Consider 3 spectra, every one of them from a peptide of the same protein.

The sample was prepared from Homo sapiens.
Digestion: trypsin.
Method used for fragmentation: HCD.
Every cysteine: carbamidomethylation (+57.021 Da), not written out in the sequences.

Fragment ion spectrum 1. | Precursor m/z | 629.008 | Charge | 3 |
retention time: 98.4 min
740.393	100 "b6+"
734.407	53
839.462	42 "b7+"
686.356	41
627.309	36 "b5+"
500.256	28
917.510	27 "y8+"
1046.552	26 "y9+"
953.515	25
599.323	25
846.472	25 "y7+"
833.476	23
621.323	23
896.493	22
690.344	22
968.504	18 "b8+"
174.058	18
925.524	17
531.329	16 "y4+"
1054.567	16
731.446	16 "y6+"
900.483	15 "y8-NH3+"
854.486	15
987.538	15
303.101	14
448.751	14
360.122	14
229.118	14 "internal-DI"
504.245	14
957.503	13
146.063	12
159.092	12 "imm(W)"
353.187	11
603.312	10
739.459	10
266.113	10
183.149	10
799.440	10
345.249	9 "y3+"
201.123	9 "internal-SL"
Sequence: [Acetyl]-AERDILVEADSLWVVK
Probability: 0.99

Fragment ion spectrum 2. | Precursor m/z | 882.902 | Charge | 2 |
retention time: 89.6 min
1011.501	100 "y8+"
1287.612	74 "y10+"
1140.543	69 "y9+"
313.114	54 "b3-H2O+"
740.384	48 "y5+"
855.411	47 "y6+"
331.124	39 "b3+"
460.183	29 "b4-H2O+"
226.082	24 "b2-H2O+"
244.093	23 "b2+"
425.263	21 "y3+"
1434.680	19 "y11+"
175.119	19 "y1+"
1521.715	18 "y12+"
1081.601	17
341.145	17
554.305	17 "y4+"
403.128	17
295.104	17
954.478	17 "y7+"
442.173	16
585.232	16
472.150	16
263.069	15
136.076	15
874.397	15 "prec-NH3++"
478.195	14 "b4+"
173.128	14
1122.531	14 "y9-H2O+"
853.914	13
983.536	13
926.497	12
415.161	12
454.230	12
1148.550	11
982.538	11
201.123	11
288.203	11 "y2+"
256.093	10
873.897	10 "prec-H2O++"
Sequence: [Acetyl]-SNSFFEGVDWEHIR
Probability: 0.99

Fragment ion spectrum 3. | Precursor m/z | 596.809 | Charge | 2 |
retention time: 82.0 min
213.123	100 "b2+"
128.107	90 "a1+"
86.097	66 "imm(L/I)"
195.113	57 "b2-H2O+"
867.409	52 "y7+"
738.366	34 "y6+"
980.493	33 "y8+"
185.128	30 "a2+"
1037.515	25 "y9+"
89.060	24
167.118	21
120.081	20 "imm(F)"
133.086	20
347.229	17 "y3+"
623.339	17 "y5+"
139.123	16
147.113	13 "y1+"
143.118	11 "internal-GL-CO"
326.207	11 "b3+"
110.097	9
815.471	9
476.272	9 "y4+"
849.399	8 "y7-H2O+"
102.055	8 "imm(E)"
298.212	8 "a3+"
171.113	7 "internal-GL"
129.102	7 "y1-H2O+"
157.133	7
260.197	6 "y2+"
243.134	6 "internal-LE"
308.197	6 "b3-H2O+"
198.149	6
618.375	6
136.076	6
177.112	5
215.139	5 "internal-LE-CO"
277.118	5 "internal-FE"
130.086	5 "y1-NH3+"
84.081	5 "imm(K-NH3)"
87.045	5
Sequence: [Acetyl]-LGLEDFESLK
Probability: 0.99

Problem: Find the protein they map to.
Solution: Serine/threonine-protein kinase 38 (STK38, Q15208).

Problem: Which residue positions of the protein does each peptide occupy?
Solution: LGLEDFESLK (84-93), AERDILVEADSLWVVK (136-151), SNSFFEGVDWEHIR (378-391).

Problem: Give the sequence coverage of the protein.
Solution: They account for 40 of the protein's 465 residues (9%).